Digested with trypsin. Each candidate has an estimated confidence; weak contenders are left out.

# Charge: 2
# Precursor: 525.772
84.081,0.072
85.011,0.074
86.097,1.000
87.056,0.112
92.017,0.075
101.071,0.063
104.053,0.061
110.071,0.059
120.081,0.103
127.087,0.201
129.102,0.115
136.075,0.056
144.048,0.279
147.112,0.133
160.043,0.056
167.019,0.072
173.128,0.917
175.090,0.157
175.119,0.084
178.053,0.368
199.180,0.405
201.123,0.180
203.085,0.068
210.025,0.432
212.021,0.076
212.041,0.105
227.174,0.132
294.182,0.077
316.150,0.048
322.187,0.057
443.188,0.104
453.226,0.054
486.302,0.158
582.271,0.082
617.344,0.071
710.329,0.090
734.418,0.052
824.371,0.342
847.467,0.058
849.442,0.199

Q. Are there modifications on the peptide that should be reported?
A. No.

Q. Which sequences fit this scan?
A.
1) LLNQEMFR (prob. 0.99)

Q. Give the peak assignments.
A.
  86.10 imm L/I
  87.06 imm N
  101.07 imm Q
  104.05 imm M
  120.08 imm F
  175.12 y1
  199.18 a2
  227.17 b2
  322.19 y2
  453.23 y3
  582.27 y4
  710.33 y5
  824.37 y6